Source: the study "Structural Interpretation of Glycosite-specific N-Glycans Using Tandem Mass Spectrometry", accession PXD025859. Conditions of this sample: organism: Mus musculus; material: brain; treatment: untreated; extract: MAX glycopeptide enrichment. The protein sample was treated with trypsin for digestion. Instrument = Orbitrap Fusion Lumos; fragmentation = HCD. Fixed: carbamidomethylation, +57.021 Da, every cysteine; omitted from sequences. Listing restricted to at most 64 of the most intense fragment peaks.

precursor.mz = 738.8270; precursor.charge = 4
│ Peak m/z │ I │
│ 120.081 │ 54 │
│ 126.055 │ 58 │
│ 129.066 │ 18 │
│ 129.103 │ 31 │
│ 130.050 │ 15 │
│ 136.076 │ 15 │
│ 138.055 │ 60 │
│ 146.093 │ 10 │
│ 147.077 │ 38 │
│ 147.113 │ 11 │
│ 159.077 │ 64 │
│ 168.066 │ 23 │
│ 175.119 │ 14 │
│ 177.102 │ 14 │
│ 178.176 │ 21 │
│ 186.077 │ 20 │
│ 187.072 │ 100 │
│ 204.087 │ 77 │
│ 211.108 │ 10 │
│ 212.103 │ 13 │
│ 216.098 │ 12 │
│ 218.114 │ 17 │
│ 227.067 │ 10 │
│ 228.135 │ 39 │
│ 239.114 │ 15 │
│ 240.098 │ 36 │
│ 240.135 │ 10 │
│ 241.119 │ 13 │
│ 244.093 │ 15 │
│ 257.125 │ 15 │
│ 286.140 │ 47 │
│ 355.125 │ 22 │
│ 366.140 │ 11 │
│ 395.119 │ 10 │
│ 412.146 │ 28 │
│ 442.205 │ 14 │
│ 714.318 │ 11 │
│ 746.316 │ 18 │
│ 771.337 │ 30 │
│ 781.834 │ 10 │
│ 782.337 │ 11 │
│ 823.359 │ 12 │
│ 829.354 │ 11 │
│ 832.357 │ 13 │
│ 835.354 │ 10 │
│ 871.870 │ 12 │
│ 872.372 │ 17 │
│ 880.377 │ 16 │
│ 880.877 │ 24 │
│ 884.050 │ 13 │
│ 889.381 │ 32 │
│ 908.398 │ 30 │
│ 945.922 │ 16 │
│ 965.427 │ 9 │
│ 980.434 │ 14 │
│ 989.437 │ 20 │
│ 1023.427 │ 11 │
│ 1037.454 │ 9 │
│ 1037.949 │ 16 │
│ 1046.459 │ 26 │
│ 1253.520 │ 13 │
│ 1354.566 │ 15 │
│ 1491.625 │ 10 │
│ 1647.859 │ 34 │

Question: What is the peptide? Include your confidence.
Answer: DAVQQDGFNSLNTAHTTEN[+0.9840]HGTGNHSAQ
Confidence: high
Other possibilities: none

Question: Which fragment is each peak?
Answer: 147.077: y1 +Q | 218.114: y2 +A | 442.205: y4 +HS | 771.337: y8 | 908.398: y9 +H | 1023.427: y10 +N[+0.9840] | 1253.520: y12 +TE | 1354.566: y13 +T | 1491.625: y14 +H | 746.316: y14 2+ | 781.834: y15 2+ +A | 832.357: y16 2+ +T | 889.381: y17 2+ +N | 945.922: y18 2+ +L | 989.437: y19 2+ +S | 1046.459: y20 2+ +N | 187.072: b2 +DA | 286.140: b3 +V | 965.427: b18 2+ | 129.066: y1-H2O | 130.050: y1-NH3 | 823.359: y16-H2O 2+ | 880.377: y17-H2O 2+ | 980.434: y19-H2O 2+ | 1037.454: y20-H2O 2+ | 1037.949: y20-NH3 2+ | 159.077: a2 | 216.098: int NT | 228.135: int VQ | 239.114: int HT | 244.093: int QD | 257.125: int QQ | 120.081: imm F | 782.337: y15 2+ isotope | 880.877: y17-H2O 2+ isotope